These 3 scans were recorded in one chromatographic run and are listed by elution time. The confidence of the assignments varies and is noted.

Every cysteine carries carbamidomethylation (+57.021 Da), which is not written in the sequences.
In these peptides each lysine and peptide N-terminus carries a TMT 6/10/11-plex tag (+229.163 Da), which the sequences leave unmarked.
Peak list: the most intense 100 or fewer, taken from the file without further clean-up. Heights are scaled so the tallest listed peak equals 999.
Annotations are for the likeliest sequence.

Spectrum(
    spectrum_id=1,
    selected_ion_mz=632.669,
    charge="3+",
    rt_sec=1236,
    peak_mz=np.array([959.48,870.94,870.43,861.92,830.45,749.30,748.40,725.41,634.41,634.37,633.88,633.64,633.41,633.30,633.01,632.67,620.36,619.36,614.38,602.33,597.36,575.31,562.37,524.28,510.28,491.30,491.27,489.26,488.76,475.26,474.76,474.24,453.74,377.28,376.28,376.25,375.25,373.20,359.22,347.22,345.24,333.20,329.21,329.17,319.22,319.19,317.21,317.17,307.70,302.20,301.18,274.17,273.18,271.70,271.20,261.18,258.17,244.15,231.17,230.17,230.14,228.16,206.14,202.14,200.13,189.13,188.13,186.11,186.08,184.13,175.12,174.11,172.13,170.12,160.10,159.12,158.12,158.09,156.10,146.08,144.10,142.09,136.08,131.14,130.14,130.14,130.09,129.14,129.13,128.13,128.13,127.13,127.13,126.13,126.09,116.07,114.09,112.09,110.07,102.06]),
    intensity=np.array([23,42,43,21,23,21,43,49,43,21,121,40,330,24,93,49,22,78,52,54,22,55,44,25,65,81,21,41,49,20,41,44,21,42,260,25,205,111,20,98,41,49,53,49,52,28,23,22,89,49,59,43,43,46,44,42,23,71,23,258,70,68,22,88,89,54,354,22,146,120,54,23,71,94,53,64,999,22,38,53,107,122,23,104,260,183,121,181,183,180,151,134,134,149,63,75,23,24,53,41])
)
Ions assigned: 376.28 [y1]; 130.14 [reporter ion]; 230.17 [intact tag]; 130.14 [reporter ion]; 129.13 [reporter ion]; 129.14 [reporter ion]; 128.13 [reporter ion]; 128.13 [reporter ion]; 126.13 [reporter ion]; 127.13 [reporter ion]; 127.13 [reporter ion]; 131.14 [reporter ion]; 633.01 [prec+++ M+1]; 307.70 [b3++]; 491.30 [y2]; 619.36 [y3]; 301.18 [y3-H2O++]; 602.33 [y3-NH3]; 614.38 [b3]; 488.76 [b6++]; 632.67 [prec+++]; 725.41 [b4-NH3]; 748.40 [y4]; 377.28 [y1 M+1]; 102.06 [imm(E)]; 489.26 [b6++ M+1]; 524.28 [b7++]; 112.09 [imm(R-NH3)]; 959.48 [b6-NH3]; 231.17 [intact tag M+1]; 620.36 [y3 M+1]; 597.36 [b3-NH3]
Leading candidate: IRDQM(diox)AATEQDK (fairly high, 90%)
Mods: dioxidation on M5 | Elemental formula: C72[13C]8H136N20[15N]2O28S | Source protein: Sarcoplasmic/endoplasmic reticulum calcium ATPase 1 (Atp2a1, Q8R429)

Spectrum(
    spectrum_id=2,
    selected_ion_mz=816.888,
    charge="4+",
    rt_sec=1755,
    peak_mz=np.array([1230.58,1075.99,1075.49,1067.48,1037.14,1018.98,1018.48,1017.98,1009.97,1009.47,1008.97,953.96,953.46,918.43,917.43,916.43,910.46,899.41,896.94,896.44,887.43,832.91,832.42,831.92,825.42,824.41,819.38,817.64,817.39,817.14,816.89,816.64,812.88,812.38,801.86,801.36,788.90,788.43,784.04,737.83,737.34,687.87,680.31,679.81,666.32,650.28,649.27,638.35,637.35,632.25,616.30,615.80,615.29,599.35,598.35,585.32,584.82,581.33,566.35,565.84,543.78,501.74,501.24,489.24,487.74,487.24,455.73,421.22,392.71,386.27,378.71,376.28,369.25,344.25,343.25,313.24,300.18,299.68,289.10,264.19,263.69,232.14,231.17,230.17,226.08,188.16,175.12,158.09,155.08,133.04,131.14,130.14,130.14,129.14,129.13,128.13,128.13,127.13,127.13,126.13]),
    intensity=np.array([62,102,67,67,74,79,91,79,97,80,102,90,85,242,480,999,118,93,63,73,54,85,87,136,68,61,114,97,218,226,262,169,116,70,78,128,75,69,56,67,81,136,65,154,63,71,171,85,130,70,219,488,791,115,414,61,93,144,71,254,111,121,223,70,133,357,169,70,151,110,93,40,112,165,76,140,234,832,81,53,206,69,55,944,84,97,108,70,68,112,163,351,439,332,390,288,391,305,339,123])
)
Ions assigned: 230.17 [intact tag]; 299.68 [b3++]; 130.14 [reporter ion]; 598.35 [b3]; 128.13 [reporter ion]; 129.13 [reporter ion]; 130.14 [reporter ion]; 127.13 [reporter ion]; 129.14 [reporter ion]; 127.13 [reporter ion]; 128.13 [reporter ion]; 816.89 [prec++++]; 300.18 [b3++ M+1]; 817.14 [prec++++ M+1]; 501.24 [b7++]; 817.39 [prec++++ M+2]; 131.14 [reporter ion]; 392.71 [b5++]; 581.33 [b3-NH3]; 126.13 [reporter ion]; 501.74 [b7++ M+1]; 599.35 [b3 M+1]; 133.04 [imm(C(cam))]; 386.27 [b1]; 175.12 [y1]; 817.64 [prec++++ M+3]; 812.38 [prec-H2O++++]; 158.09 [y1-NH3]; 421.22 [b6++]; 232.14 [y2]; 1230.58 [b17++]; 824.41 [b6-NH3]; 231.17 [intact tag M+1]
Leading candidate: RPDGEGCVDEN(deam)ECRTKPGICENGR (medium, 65%) / RPDGEGCVDENECRTKPGICENGR picked at isotope +1 (very low, 20%) / RPDGEGCVDENECRTKPGICEN(deam)GR (very low, 5%)
Deamidation and a 13C precursor both add about 1 Da.
Source protein: Fibrillin-2 (Fbn2, Q61555)

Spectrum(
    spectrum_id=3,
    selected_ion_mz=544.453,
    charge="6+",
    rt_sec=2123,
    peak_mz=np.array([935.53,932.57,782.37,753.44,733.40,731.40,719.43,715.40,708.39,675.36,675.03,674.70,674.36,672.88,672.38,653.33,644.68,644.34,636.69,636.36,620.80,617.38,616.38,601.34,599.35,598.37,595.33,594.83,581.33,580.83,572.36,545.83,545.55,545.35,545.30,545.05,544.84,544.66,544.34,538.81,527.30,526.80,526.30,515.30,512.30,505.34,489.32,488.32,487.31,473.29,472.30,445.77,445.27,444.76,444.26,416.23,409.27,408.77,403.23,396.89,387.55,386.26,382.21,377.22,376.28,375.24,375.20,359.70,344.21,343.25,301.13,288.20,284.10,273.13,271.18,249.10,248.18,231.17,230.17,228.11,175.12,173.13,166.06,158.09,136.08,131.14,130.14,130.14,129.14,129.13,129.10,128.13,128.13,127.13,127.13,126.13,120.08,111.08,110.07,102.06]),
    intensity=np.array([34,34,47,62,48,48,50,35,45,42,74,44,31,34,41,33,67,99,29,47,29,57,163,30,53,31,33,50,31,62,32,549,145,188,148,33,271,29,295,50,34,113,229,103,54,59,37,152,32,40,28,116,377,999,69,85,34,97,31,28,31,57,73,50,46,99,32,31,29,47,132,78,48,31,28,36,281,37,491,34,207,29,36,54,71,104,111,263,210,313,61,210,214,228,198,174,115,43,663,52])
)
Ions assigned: 444.76 [b4++]; 110.07 [imm(H)]; 230.17 [intact tag]; 445.27 [b4++ M+1]; 129.13 [reporter ion]; 130.14 [reporter ion]; 526.30 [b5++]; 127.13 [reporter ion]; 128.13 [reporter ion]; 129.14 [reporter ion]; 128.13 [reporter ion]; 175.12 [y1]; 127.13 [reporter ion]; 126.13 [reporter ion]; 616.38 [y5]; 488.32 [y4]; 301.13 [YH internal]; 445.77 [b4++ M+2]; 120.08 [imm(F)]; 526.80 [b5++ M+1]; 130.14 [reporter ion]; 131.14 [reporter ion]; 375.24 [y3]; 416.23 [b2]; 288.20 [y2]; 675.03 [b11+++ M+1]; 136.08 [imm(Y)]; 753.44 [y6]; 505.34 [FK internal]; 617.38 [y5 M+1]; 158.09 [y1-NH3]; 599.35 [y5-NH3]; 102.06 [imm(E)]; 594.83 [b6++]; 377.22 [y6++]; 719.43 [FKVD internal]; 636.36 [b10+++]; 674.70 [b11+++]; 111.08 [imm(H) M+1]; 675.36 [b11+++ M+2]; 473.29 [DK internal]; 231.17 [intact tag M+1]; 489.32 [y4 M+1]; 527.30 [b5++ M+2]; 595.33 [b6++ M+1]; 572.36 [KVD internal]; 598.37 [y5-H2O]; 273.13 [YH-CO internal]; 620.80 [y10++]; 636.69 [b10+++ M+1]; 271.18 [y2-NH3]; 396.89 [b6+++]
Leading candidate: ADKDYHFKVDN(deam)DENEHQLSLR (medium, 80%) / ADKDYHFKVDNDEN(deam)EHQLSLR (very low, 10%)
The doubt is over which residue is modified.
Source protein: Nucleophosmin (Npm1, Q61937)

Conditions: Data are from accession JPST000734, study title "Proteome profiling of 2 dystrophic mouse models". Sample species: Mus musculus. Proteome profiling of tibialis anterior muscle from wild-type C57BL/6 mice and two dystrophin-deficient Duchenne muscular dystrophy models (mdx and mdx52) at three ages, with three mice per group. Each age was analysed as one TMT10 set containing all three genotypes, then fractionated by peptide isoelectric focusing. Experimental condition: strain: C57BL/6 background; material: tibialis anterior muscle; health: mixed: healthy and Duchenne muscular dystrophy models; time: 16 weeks of age; multiplexed genotypes: wild type, mdx, mdx52 (3 mice each); fraction: IEF fraction 55. Protease used: trypsin. Which instrument and fragmentation? Q Exactive and HCD.